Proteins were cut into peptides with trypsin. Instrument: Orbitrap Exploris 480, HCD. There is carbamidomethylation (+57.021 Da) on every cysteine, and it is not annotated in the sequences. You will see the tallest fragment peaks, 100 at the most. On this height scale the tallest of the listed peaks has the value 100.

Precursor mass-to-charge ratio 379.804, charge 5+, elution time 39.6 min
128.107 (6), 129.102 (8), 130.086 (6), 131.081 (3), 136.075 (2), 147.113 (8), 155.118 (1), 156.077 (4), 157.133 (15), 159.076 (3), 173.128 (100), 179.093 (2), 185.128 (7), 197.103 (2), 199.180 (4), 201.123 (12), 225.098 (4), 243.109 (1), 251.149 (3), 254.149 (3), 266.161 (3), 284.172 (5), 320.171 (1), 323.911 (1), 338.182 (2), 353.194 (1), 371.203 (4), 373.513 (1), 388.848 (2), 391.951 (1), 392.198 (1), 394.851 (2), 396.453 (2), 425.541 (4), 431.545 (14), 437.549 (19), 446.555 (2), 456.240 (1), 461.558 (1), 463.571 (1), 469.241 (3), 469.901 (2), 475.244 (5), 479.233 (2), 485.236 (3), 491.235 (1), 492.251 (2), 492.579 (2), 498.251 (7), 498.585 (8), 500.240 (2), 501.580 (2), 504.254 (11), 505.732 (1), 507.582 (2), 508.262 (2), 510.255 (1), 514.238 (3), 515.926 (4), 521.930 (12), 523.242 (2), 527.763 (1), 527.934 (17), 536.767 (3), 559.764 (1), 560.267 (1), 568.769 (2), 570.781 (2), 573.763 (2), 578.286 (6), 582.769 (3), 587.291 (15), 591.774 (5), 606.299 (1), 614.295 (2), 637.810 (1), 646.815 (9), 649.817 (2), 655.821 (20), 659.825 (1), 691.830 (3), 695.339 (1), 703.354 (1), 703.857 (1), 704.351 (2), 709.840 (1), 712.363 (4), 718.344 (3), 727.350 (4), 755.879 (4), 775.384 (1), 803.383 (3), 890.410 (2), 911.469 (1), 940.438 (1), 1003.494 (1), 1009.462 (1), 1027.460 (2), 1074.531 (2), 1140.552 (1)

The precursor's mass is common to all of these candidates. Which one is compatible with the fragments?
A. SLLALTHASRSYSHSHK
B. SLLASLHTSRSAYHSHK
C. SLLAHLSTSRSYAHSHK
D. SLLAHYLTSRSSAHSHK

The answer is B, SLLASLHTSRSAYHSHK. A count of matched b and y ions gives 8 for A, 14 for B, 10 for C and 8 for D.

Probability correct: 0.99
Labelled peaks: 129.10 [y1-H2O], 130.09 [y1-NH3], 131.08 [internal AS-CO], 136.08 [imm. Y], 147.11 [y1], 157.13 [internal LA-CO], 159.08 [internal AS], 173.13 [a2], 185.13 [internal LA], 197.10 [internal HS-CO], 201.12 [b2], 225.10 [internal HS], 251.15 [internal LH], 266.16 [y2-H2O], 284.17 [y2], 320.17 [internal SLH-H2O], 338.18 [internal SLH], 353.19 [y3-H2O], 371.20 [y3], 437.55 [y11³⁺], 475.24 [y12³⁺], 491.24 [y4-NH3], 504.25 [y13³⁺], 508.26 [y4], 527.76 [y9-H2O²⁺], 527.93 [y14³⁺], 536.77 [y9²⁺], 578.29 [y10-H2O²⁺], 587.29 [y10²⁺], 646.82 [y11-H2O²⁺], 655.82 [y11²⁺], 703.35 [y12-H2O²⁺], 703.86 [y12-H2O²⁺ M+1], 712.36 [y12²⁺], 755.88 [y13²⁺]